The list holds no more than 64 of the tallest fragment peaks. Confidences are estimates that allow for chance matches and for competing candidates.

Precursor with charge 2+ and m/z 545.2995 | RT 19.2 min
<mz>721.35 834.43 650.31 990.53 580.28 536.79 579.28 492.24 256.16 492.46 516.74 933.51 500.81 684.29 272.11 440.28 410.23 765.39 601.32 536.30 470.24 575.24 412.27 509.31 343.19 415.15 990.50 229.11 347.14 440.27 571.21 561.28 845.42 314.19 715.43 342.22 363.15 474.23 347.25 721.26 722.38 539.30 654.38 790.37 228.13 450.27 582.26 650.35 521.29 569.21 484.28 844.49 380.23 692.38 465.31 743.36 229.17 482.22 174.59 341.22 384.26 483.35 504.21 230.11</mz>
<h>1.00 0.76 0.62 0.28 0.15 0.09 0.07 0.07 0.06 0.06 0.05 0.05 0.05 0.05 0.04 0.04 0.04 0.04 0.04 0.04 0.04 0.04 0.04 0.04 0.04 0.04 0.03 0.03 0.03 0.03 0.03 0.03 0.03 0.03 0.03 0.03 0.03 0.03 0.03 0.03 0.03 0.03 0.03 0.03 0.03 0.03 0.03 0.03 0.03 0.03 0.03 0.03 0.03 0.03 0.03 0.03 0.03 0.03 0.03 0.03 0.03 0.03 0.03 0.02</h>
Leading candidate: VGVLAASME[+14.0157]AK [probable, 85%]; anything else [outside chance, 15%]
Modifications: methylation on E9; Monoisotopic mass: 1088.5900 Da; Cleavages seen: 7 of 10; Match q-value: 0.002; Protein's organism: Homo sapiens; Precursor neutral mass: 1088.584 Da
Peak labels:
- b3, 256.16
- internal-GVLA, 341.22
- y3-H2O, 343.19
- b5, 440.28
- y4-H2O, 474.23
- y4, 492.24
- precursor-H2O^2, 536.30
- precursor-NH3^2, 536.79
- y5, 579.28
- y6, 650.31
- y7, 721.35
- y8, 834.43
- y9, 933.51
- y10, 990.53

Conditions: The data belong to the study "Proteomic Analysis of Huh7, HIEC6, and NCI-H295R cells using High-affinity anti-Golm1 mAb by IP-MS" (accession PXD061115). Species: Homo sapiens. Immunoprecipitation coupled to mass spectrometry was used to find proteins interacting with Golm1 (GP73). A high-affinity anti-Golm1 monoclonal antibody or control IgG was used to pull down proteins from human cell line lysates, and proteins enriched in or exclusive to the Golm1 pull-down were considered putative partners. Conditions of this sample: strain: HIEC-6; treatment: anti-Golm1 (GP73) antibody pull-down; extract: immunoprecipitation. Proteins were cut into peptides with trypsin. For these measurements the instrument was Bruker Daltonics timsTOF series.